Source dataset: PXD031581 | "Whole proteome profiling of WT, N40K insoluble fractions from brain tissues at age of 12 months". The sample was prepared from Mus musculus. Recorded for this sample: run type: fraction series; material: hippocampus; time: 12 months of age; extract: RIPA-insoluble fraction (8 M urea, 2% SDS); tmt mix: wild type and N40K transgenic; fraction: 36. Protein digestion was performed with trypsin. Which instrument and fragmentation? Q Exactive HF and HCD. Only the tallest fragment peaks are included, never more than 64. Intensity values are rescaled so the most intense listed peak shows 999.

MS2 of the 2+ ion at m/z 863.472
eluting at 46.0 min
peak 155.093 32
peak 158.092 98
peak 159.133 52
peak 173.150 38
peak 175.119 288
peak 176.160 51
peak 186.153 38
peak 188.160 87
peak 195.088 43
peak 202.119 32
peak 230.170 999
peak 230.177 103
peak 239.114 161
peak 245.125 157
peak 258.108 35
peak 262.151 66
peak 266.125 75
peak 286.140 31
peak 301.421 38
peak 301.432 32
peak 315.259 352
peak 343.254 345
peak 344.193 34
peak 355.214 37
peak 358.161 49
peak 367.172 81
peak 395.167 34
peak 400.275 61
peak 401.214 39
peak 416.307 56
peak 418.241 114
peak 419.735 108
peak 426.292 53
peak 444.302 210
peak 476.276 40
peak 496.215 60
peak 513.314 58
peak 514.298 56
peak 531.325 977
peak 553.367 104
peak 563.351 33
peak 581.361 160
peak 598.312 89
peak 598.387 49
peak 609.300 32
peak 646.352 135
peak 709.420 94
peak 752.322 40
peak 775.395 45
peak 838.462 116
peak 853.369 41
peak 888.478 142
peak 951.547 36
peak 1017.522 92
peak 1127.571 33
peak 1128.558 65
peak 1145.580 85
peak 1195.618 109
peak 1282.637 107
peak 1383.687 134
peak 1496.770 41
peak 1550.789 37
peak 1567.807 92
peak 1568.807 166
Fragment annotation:
175.119 y1
262.151 y2
418.241 y4
531.325 y5
646.352 y6
775.395 y7
888.478 y8
1017.522 y9
1145.580 y10
1282.637 y11
1383.687 y12
343.254 b1
444.302 b2
581.361 b3
709.420 b4
838.462 b5
951.547 b6
476.276 b6++
1195.618 b8
598.312 b8++
158.092 y1-NH3
245.125 y2-NH3
344.193 y3-NH3
401.214 y4-NH3
513.314 y5-H2O
514.298 y5-NH3
1127.571 y10-H2O
1128.558 y10-NH3
426.292 b2-H2O
563.351 b3-H2O
315.259 a1
416.307 a2
553.367 a3
239.114 internal-TH
258.108 internal-QE
266.125 internal-HQ
286.140 internal-DLG
358.161 internal-LED
367.172 internal-THQ
395.167 internal-HQE
496.215 internal-THQE
230.170 intact tag
Leading candidate: (+229.16)-ITHQELEDLGVSR
How sure: confident
Formula: C71[13C]4H125N20[15N]O25
Calculated mass: 1724.9260 Da
Explained intensity: 83%
Bonds covered: 11 of 12
Observed mass: 1724.929 Da
Residues the ladder does not order: G10-V11